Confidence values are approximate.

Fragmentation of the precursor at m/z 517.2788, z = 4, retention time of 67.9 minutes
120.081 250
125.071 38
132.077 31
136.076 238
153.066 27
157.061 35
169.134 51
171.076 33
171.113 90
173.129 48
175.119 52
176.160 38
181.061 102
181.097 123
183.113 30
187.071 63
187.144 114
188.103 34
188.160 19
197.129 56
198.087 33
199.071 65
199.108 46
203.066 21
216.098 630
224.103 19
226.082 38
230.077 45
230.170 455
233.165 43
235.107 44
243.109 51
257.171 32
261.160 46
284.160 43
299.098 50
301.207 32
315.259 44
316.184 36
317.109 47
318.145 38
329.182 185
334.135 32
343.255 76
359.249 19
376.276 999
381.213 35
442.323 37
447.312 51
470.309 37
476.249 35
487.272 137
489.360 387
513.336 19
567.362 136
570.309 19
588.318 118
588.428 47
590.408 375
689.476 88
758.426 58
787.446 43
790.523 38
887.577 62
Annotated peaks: {"376.276": "y1 +K(tmt)", "489.360": "y2 +I", "590.408": "y3 +T", "689.476": "y4 +V", "790.523": "y5 +T", "887.577": "y6 +P", "216.098": "b2 +SQ", "329.182": "b3 +I", "476.249": "b4 +F", "359.249": "y1-NH3", "198.087": "b2-H2O", "199.071": "b2-NH3", "188.103": "a2", "171.113": "int(PT-CO)", "181.097": "int(PT-H2O)", "199.108": "int(PT)", "203.066": "int(SD)", "230.077": "int(DN)", "233.165": "int(IF-CO)", "235.107": "int(FS)", "243.109": "int(NQ)", "261.160": "int(IF)", "299.098": "int(SDN-H2O)", "317.109": "int(SDN)", "120.081": "F immonium", "230.170": "tag ion"}
Candidate sequences:
- SQIFSTASDNQPTVTIK(tmt) (confidence 99%)
Monoisotopic mass: 2065.0894 Da
Matched intensity: 67%
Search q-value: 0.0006
From protein: Endoplasmic reticulum chaperone BiP (Hspa5, P20029)
Location: 449-465
Organism: Mus musculus
Precursor neutral mass: 2065.086 Da
Order not shown by the fragments: S1-Q2, S5-Q11

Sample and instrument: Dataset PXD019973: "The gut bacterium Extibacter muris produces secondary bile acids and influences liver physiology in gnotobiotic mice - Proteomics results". Material from Mus musculus was analysed. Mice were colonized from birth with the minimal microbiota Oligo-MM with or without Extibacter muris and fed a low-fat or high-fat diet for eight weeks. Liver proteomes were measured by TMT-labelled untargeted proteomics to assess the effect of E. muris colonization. Liver lysed in urea/CHAPS buffer, desalted, TMT-10-plex labelled; nano-UPLC (C18, 150 min gradient) on Q Exactive HF; search against mouse UniProt in ProteomeDiscoverer 2.2. Sample details: material: liver. The protease used was trypsin. Instrument of acquisition: Q Exactive HF.